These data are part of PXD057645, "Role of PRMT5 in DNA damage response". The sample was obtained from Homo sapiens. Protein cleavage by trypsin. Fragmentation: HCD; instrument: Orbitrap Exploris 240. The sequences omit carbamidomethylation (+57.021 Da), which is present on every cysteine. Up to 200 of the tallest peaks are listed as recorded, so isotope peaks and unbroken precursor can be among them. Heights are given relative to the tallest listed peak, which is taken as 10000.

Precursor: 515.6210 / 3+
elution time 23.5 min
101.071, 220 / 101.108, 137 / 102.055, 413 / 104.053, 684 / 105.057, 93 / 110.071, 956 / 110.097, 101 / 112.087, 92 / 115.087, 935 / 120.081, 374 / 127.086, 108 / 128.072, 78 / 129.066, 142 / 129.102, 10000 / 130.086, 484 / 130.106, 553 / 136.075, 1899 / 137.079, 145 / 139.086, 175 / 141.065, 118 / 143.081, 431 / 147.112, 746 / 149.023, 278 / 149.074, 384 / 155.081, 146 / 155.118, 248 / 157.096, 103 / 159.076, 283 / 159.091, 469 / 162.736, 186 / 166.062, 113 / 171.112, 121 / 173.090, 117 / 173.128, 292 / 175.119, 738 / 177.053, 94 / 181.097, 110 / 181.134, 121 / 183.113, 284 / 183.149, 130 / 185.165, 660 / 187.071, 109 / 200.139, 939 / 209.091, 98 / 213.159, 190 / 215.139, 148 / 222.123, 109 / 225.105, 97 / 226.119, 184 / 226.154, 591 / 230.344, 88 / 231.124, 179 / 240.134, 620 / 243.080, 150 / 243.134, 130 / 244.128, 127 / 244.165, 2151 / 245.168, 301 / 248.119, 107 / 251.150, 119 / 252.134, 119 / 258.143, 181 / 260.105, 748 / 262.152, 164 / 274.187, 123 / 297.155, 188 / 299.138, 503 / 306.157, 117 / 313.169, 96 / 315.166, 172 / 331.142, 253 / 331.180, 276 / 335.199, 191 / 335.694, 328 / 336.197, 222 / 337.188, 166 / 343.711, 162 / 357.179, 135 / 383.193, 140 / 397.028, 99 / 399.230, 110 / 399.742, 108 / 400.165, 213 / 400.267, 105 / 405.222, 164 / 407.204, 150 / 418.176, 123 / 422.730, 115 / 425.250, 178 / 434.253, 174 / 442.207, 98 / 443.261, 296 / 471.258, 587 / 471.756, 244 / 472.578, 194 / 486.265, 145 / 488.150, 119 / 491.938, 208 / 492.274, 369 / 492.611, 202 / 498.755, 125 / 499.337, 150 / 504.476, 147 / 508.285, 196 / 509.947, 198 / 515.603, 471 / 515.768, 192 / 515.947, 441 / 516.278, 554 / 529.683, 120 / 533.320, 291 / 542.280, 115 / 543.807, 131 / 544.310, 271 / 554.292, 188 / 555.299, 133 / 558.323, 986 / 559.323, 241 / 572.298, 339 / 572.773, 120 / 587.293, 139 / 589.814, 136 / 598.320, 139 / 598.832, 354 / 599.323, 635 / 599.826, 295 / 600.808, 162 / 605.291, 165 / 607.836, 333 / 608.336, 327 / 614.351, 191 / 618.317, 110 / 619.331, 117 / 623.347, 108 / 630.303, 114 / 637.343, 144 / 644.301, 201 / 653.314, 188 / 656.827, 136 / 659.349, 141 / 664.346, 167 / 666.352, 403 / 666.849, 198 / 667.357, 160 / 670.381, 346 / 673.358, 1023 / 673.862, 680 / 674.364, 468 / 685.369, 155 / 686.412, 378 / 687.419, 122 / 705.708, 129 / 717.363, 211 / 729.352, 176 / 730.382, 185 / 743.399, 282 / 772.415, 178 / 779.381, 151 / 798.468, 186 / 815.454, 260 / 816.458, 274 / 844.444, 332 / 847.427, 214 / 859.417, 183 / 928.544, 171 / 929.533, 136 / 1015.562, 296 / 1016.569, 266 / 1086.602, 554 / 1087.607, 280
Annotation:
147.11	y1 +K
244.17	y2 +P
251.15	y5++ +GSL
558.32	y6 +G
686.41	y7 +K
343.71	y7++
815.45	y8 +E
928.54	y9 +I
1015.56	y10 +S
508.29	y10++
1086.60	y11 +A
543.81	y11++
607.84	y12++ +Q
673.36	y13++ +M
491.94	y14+++ +K
200.14	b2 +AK
331.18	b3 +M
730.38	b7
859.42	b8 +E
129.10	y1-H2O
130.09	y1-NH3
226.15	y2-H2O
335.20	y7-NH3++
399.23	y8-H2O++
598.83	y12-H2O++
599.32	y12-NH3++
664.35	y13-H2O++
183.11	b2-NH3
313.17	b3-H2O
442.21	b4-NH3
357.18	b7-NH3++
542.28	b11-H2O++
509.95	parent-NH3+++
240.13	int(GSL-H2O)
258.14	int(GSL)
297.16	int(EKG-H2O)
315.17	int(EKG)
331.14	int(MQA)
418.18	int(MQAS)
101.07	imm(Q)
101.11	imm(K)
102.06	imm(E)
104.05	imm(M)
105.06	imm(M) isotope
130.11	y1-H2O isotope
245.17	y2 isotope
492.27	y14+++ isotope
492.61	y14+++ 2nd isotope
559.32	y6 isotope
599.83	y12-NH3++ isotope
608.34	y12++ isotope
673.86	y13++ isotope
674.36	y13++ 2nd isotope
687.42	y7 isotope
816.46	y8 isotope
1016.57	y10 isotope
1087.61	y11 isotope
Match: AKMQASIEKGGSLPK (0.99)
Mods: none
Mass error: +1.3 ppm
Share of listed intensity explained: 53%
Bond coverage: 12 of 14
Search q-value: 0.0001
Protein: Nucleophosmin (NPM1, P06748)
Taxon: Homo sapiens